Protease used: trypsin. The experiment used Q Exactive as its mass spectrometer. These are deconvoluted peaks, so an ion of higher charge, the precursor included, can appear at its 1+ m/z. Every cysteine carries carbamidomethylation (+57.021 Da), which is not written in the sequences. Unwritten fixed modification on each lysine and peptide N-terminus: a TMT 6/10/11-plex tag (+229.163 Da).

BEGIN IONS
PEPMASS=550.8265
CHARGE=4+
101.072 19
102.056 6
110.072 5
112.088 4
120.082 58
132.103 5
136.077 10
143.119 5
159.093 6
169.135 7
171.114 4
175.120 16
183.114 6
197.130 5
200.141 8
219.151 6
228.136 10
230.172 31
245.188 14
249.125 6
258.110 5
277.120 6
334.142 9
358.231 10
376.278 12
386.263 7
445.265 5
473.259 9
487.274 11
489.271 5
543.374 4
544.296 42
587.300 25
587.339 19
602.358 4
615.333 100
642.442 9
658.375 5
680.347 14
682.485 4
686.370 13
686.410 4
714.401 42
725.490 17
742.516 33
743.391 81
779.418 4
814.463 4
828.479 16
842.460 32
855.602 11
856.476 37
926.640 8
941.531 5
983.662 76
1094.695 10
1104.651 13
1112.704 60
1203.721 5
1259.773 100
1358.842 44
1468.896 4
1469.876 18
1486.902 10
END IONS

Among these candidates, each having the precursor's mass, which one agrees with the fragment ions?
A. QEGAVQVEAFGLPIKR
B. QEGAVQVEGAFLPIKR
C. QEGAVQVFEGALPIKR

C (QEGAVQVFEGALPIKR). Compare the matched b and y ions: 13 for A, 13 for B and 16 for C.

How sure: 0.99
Fragment annotation:
101.072,imm Q
102.056,imm E
112.088,imm R-NH3
120.082,imm F
143.119,internal-AV-CO
171.114,internal-AV
175.120,y1
200.141,internal-VQ-CO
228.136,internal-VQ
230.172,intact tag
249.125,internal-FE-CO
258.110,internal-EGA
277.120,internal-FE
334.142,internal-FEG
358.231,b1
487.274,b2
544.296,b3
587.339,a4
615.333,b4
686.410,a5
714.401,b5
725.490,y4-NH3
742.516,y4
814.463,a6
842.460,b6
855.602,y5
926.640,y6
941.531,b7
983.662,y7
1094.695,y8-H2O
1112.704,y8
1259.773,y9
1358.842,y10
1468.896,y11-H2O
1469.876,y11-NH3
1486.902,y11